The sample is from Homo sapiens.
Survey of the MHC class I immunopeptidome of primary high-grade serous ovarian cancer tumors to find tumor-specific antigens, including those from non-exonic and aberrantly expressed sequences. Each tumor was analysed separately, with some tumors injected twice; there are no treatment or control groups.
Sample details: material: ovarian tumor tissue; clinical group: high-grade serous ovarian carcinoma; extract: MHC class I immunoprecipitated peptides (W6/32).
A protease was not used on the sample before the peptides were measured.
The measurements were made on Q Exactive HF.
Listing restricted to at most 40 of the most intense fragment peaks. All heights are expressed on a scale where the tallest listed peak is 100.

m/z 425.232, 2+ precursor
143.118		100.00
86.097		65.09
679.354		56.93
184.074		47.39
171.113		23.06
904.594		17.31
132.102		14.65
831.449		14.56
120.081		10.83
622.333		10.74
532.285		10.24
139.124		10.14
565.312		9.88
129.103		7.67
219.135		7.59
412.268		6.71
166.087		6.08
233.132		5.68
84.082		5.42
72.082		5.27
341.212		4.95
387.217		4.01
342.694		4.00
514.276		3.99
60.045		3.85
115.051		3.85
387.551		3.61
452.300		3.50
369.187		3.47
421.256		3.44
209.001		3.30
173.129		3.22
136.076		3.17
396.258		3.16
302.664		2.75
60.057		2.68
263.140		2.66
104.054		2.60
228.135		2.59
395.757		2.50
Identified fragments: y1 +F (166.087), y3 +VR (421.256), y5 +GS (565.312), y6 +G (622.333), y7 +G (679.354), b2 +GL (171.113), b3 +G (228.135), b8 2+ (342.694), y6-H2O 2+ (302.664), a2 (143.118), GG internal (115.051), Imm-S (60.045), Imm-V (72.082), Imm-L/I (86.097), Imm-F (120.081)
Peptide candidates:
#1 GLGGGSVRF, 0.99
Modified residues: none; Theoretical neutral mass: 848.4505 Da; Share of listed intensity explained: 61%; Cleavages seen: 5 of 8; From protein: Keratin, type I cytoskeletal 19 (KRT19, P08727); Location: 17-25; Organism: Homo sapiens; Measured neutral mass: 848.449 Da